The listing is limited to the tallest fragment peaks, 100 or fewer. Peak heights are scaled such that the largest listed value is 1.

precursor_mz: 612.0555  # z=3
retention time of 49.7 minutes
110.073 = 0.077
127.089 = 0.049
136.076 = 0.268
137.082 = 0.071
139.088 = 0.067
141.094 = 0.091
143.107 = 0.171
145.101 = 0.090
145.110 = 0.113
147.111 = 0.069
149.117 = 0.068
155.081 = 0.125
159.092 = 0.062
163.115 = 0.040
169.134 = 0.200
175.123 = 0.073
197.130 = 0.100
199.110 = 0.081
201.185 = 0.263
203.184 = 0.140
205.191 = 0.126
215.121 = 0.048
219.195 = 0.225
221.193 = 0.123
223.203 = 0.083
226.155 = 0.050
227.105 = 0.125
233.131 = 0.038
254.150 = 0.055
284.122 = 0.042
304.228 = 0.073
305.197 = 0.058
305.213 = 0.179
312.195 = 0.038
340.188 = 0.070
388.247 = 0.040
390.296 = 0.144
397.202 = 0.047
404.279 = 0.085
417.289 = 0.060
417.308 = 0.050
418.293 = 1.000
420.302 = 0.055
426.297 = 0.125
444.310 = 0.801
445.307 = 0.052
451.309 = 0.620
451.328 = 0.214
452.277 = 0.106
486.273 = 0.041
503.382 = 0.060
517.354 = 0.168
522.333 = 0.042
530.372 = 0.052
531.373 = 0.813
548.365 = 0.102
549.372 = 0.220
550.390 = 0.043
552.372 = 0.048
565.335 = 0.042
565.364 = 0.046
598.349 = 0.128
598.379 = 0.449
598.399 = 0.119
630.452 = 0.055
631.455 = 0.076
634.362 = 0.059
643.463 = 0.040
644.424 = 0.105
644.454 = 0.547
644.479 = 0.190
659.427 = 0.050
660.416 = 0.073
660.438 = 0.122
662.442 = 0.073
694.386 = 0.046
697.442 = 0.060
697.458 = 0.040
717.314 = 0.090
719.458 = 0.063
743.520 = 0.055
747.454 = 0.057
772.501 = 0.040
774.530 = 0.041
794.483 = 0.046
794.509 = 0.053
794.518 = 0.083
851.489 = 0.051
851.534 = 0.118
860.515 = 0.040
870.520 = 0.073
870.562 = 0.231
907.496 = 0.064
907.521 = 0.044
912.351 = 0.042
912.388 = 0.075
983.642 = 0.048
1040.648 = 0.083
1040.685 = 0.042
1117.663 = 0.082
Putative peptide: (itraq8)-LILPELGPVFK(itraq8)
How sure: 0.99
Could also be: none
Modified residues: an iTRAQ 8-plex tag on the N-terminus and an iTRAQ 8-plex tag on K11
Molecular formula: C75[13C]14H148N18[15N]2O20
Theoretical neutral mass: 1833.1589 Da
Precursor mass error: -7.8 ppm
Matched intensity: 36%
Bond coverage: 9 of 10
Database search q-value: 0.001
From protein: Protein kinase domain-containing protein (SCYL2, A0ABI7ZL59)
Location: 408-418
Taxon: Felis catus
Measured neutral mass: 1833.145 Da
Order not shown by the fragments: P4-E5
Fragment ions:
y1	451.309
y2	598.379
y3	697.458
y4	794.509
y5	851.534
b1	418.293
b2	531.373
b3	644.454
b5	870.562
b6	983.642
b7	1040.648
a1	390.296
a2	503.382
int GPV	254.150
int LPE	340.188
tag ion	305.213

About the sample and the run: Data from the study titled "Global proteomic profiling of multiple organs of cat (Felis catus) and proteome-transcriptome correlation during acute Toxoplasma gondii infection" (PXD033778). The sample was sourced from Felis catus. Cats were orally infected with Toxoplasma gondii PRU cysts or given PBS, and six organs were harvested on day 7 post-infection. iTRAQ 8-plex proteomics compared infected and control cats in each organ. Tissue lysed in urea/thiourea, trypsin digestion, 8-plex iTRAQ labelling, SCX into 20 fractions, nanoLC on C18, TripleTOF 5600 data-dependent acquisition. Conditions of this sample: time: 7 days post-infection. The proteins underwent trypsin digestion. The experiment used TripleTOF 5600 as its mass spectrometer.